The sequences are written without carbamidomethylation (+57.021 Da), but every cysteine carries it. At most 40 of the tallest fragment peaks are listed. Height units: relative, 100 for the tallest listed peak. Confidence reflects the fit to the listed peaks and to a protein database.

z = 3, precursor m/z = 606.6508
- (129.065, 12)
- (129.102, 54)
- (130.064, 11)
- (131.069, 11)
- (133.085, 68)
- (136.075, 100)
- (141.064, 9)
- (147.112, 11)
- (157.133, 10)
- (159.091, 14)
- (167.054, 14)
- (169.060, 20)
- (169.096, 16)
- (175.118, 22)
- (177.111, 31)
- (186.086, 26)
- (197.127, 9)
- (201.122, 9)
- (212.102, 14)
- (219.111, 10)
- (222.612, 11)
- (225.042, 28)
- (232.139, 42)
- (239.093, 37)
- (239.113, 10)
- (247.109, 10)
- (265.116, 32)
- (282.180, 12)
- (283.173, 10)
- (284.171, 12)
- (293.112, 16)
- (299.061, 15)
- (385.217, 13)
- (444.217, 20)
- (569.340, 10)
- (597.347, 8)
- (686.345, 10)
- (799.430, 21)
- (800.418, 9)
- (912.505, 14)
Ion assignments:
m/z 147.112: y1+
m/z 284.171: y2+
m/z 385.217: y3+
m/z 569.340: y5+
m/z 799.430: y7+
m/z 912.505: y8+
m/z 597.347: y11++
m/z 293.112: b2+
m/z 129.102: y1-H2O+
m/z 265.116: a2+
m/z 282.180: internal-PAL
m/z 136.075: imm. Y
Call: YEFANPALLTEALTHK
ID confidence: confident, 99%
Molecular formula: C84H128N20O25 | Theoretical neutral mass: 1816.9359 Da | Mass error: -3.0 ppm | Bond coverage: 8 of 15 | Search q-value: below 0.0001 | Neutral mass: 1816.931 Da | Stretches of unproven order: Y1-E2, F3-N5, P6-L8, T10-E11, A12-L13

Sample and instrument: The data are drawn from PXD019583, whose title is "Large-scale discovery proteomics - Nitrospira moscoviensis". Species: Nitrospira moscoviensis. Sample details: run type: fraction series; strain: M-1; genome: NZ_CP011801.1; material: cells; medium: NOB mineral salts medium with nitrite; setting: membrane bioreactor, steady state; extract: soluble protein fraction, high pH reversed-phase fractionated; fraction: high pH fraction 6. The proteins had been digested by trypsin. Measurements were performed with Q Exactive as the instrument.